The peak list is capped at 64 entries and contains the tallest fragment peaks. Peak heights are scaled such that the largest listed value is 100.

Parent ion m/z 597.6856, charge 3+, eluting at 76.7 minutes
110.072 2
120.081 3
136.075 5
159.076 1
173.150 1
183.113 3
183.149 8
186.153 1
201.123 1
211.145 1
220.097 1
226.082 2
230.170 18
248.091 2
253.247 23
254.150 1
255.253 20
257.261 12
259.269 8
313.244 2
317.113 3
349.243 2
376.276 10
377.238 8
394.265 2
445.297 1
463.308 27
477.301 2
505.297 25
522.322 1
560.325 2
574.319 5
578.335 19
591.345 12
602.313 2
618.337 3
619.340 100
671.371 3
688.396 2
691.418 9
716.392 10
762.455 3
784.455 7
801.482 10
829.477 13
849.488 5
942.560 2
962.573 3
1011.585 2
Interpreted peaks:
* 376.276 = y1 +K[TMT6plex]
* 463.308 = y2 +S
* 578.335 = y3 +D
* 691.418 = y4 +L
* 762.455 = y5 +A
* 849.488 = y6 +S
* 962.573 = y7 +L
* 377.238 = b1 +[TMT6plex]-F
* 505.297 = b2 +Q
* 619.340 = b3 +N
* 716.392 = b4 +P
* 829.477 = b5 +I
* 942.560 = b6 +L
* 445.297 = y2-18
* 560.325 = y3-18
* 602.313 = b3-17
* 1011.585 = b7-18
* 349.243 = a1
* 477.301 = a2
* 591.345 = a3
* 688.396 = a4
* 801.482 = a5
* 159.076 = int(SA)
* 183.113 = int(LS-18)
* 183.149 = int(PI-28)
* 201.123 = int(LS)
* 211.145 = int(PI)
* 120.081 = immonium F
* 230.170 = intact tag
Rank 1: [TMT6plex]-FQNPILSALDSK[TMT6plex]
Est. probability: 99%
Chemical formula: C76[13C]8H137N17[15N]2O23
Mass error: +0.3 ppm
Protein match: Leucine aminopeptidase 1 (KIW84_010593, A0A9D4YLM9)
Protein positions: 104-115

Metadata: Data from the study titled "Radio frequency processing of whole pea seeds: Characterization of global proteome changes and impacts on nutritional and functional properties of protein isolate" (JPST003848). Organism(s): Lathyrus oleraceus subsp. oleraceus. Recorded for this sample: material: seed protein isolate. Proteolysis: trypsin. Source instrument: Q Exactive.